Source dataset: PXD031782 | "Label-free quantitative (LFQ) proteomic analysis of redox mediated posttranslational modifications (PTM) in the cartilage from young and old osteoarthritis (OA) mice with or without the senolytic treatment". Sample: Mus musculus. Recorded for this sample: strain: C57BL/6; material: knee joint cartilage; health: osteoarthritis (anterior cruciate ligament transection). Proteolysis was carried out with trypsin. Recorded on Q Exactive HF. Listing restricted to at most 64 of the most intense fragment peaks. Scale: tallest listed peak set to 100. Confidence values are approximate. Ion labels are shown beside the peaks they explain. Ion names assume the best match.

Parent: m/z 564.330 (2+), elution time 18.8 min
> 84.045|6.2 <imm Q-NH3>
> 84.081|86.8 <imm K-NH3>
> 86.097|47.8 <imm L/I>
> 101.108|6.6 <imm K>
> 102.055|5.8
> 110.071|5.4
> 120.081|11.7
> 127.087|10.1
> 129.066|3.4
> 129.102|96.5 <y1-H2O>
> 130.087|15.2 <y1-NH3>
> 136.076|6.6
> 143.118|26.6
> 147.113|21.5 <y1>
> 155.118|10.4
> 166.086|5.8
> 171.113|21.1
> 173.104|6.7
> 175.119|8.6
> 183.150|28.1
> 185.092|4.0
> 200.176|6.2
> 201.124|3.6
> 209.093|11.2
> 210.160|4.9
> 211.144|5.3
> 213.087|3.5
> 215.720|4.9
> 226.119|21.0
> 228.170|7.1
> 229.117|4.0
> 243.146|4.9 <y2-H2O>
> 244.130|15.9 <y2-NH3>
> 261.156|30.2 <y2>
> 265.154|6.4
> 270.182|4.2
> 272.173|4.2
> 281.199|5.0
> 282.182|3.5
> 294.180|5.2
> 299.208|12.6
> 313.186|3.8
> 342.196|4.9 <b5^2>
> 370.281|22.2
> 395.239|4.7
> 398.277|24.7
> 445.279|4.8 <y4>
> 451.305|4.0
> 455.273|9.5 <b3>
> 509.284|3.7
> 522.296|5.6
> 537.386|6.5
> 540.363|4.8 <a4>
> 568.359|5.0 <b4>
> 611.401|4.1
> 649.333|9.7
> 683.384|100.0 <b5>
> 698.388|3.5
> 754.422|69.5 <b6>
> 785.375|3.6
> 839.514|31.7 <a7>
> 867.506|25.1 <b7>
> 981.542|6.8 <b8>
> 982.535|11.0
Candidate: [Carbamidomethyl]-RQIIDAINK
Assignment confidence: tentative, 60%
Also possible: something else [tentative, 40%]